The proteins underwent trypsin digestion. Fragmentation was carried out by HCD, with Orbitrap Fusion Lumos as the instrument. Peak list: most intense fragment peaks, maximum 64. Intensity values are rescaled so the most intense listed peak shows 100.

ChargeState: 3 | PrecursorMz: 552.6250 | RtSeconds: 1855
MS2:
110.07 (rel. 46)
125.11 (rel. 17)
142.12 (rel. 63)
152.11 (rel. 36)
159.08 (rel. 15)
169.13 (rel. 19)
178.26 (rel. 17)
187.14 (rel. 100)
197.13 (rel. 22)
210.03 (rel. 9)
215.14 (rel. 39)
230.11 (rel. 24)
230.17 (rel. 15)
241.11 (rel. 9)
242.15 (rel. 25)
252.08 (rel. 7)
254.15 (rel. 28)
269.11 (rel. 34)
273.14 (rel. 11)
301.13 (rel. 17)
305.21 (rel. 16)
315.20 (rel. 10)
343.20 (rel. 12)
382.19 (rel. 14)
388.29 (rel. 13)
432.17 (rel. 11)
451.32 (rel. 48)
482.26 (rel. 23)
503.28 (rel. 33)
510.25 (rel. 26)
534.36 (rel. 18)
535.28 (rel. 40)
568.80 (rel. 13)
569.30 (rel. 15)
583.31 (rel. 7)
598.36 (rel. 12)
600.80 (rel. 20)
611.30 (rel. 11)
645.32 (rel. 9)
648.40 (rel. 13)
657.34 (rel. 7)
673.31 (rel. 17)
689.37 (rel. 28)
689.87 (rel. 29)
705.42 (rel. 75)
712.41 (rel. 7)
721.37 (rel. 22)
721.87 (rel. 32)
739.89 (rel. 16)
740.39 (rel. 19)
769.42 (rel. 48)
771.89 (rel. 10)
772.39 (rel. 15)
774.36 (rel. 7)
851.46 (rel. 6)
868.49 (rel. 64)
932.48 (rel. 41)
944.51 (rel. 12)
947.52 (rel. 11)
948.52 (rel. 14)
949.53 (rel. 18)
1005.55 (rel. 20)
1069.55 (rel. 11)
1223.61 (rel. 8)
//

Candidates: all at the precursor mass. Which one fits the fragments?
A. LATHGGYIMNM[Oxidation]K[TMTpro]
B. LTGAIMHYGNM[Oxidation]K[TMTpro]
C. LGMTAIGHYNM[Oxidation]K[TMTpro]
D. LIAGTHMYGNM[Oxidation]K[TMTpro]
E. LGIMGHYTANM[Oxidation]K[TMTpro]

B, i.e. LTGAIMHYGNM[Oxidation]K[TMTpro].

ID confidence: 99%
Fragment assignments:
  110.07 immonium H
  187.14 a2
  197.13 b2-H2O
  215.14 b2
  230.11 int(TGA)
  242.15 int(GAI)
  254.15 b3-H2O
  305.21 cleaved tag
  315.20 a4
  343.20 b4
  382.19 int(IMH)
  432.17 int(MHY)
  451.32 y1
  503.28 y6-CH4SO 2+
  534.36 y2-CH4SO
  535.28 y6 2+
  568.80 y7-CH4SO 2+
  569.30 y7-CH4SO 2+ isotope
  598.36 y2
  600.80 y7 2+
  648.40 y3-CH4SO
  657.34 y8 2+
  689.37 y10-CH4SO 2+
  689.87 y10-CH4SO 2+ isotope
  705.42 y4-CH4SO
  721.37 y10 2+
  721.87 y10 2+ isotope
  739.89 y11-CH4SO 2+
  740.39 y11-CH4SO 2+ isotope
  769.42 y4
  771.89 y11 2+
  772.39 y11 2+ isotope
  868.49 y5-CH4SO
  932.48 y5
  1005.55 y6-CH4SO
  1069.55 y6